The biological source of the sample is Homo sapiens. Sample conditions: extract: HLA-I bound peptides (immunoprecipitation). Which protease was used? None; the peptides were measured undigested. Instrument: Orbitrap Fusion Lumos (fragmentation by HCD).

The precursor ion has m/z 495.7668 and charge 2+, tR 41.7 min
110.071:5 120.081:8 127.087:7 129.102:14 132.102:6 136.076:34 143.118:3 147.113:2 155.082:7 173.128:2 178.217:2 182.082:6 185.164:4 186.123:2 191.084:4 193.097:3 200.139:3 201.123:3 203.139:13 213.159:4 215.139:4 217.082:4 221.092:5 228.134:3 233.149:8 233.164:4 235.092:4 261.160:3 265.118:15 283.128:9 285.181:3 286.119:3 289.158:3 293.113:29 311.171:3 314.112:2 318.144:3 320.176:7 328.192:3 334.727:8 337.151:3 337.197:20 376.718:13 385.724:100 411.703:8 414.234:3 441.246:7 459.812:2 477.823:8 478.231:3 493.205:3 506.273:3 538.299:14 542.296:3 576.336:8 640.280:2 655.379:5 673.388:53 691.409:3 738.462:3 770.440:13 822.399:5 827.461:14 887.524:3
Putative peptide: YGPPGTGKTL
P(correct): 99%
Elemental formula: C45H71N11O14; Mass error: +0.9 ppm; Explained intensity: 60%; Precursor neutral mass: 989.519 Da; Order not fixed by the main ion series: G5-K8
Annotation:
110.071 5 ?
120.081 8 ?
127.087 7 int. GP-28
129.102 14 ?
132.102 6 y1
136.076 34 imm Y
143.118 3 ?
147.113 2 ?
155.082 7 int. GP
173.128 2 ?
178.217 2 ?
182.082 6 ?
185.164 4 ?
186.123 2 int. GK
191.084 4 ?
193.097 3 a2
200.139 3 ?
201.123 3 ?
203.139 13 ?
213.159 4 ?
215.139 4 y2-18
217.082 4 ?
221.092 5 b2
228.134 3 ?
233.149 8 y2
233.164 4 ?
235.092 4 ?
261.160 3 ?
265.118 15 ?
283.128 9 ?
285.181 3 ?
286.119 3 ?
289.158 3 ?
293.113 29 ?
311.171 3 ?
314.112 2 ?
318.144 3 b3
320.176 7 ?
328.192 3 y7-18^2+
334.727 8 ?
337.151 3 ?
337.197 20 y7^2+
376.718 13 y8-18^2+
385.724 100 y8^2+
411.703 8 ?
414.234 3 y9^2+
441.246 7 int. PGTGK
459.812 2 ?
477.823 8 ?
478.231 3 ?
493.205 3 ?
506.273 3 ?
538.299 14 int. PPGTGK
542.296 3 int. PGTGKT
576.336 8 y6
640.280 2 ?
655.379 5 y7-18
673.388 53 y7
691.409 3 ?
738.462 3 ?
770.440 13 y8
822.399 5 ?
827.461 14 y9
887.524 3 ?